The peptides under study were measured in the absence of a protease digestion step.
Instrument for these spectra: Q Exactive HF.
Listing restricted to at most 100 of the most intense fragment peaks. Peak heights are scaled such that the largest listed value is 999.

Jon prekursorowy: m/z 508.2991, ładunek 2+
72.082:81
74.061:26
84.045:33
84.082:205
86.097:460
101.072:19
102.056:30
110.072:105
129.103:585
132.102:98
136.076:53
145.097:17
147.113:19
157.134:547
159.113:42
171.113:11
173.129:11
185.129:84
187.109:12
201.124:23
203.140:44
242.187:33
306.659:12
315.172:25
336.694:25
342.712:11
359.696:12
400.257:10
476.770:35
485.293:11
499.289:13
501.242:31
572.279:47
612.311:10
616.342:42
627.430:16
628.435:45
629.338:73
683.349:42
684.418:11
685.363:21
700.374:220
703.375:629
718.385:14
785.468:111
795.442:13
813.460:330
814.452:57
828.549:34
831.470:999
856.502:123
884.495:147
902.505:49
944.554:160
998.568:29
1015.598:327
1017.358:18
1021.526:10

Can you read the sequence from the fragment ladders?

The precursor, m/z 508.2991 with charge state 2+, has neutral mass 1014.584 Da.

With water plus a proton (19.018) as the starting point, the y ladder from the C-terminus reads:
y1 132.102: +113.084 = L/I
y2 203.140: +71.038 = A
y? 616.342: +413.202 = a gap (residues unknown)
y? 703.375: +87.033 = S
y? 831.470: +128.095 = K
y? 944.554: +113.084 = L/I
Going from the last y ion to the whole peptide (MH+): 71.04 = A

b series, N-terminal end first, starting from the mass of a proton (1.007):
b2 185.129: +184.122 = a gap consistent with A + L/I
b4 400.257: +215.128 = a gap consistent with K + S
b6 684.418: +284.161 = a gap consistent with Q + R
b7 813.460: +129.042 = E
b8 884.495: +71.035 = A
Last b ion to MH+ minus water: 113.09 = L/I

Together the steps give ALKS<gap 284.161>EAL, with each open stretch written as its mass. L is written for L/I.

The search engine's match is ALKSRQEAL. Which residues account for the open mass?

284.161 = RQ (calculated 284.160)
Whole peptide: calculated 1014.582 Da, measured 1014.584.

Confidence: 99%
Assignments: y1 at 132.10 | y2 at 203.14 | y5 at 616.34 | y6 at 703.38 | y7 at 831.47 | y8 at 944.55 | b2 at 185.13 | b4 at 400.26 | b6 at 684.42 | b6²⁺ at 342.71 | b7 at 813.46 | b8 at 884.50 | y6-H2O at 685.36 | b7-H2O at 795.44 | a2 at 157.13 | a7 at 785.47 | a8 at 856.50 | precursor-H2O²⁺ at 499.29 | precursor at 1015.60 | int LK at 242.19 | int SRQE at 501.24 | E-H2O immonium at 84.05 | K-NH3 immonium at 84.08 | L/I immonium at 86.10 | Q immonium at 101.07 | E immonium at 102.06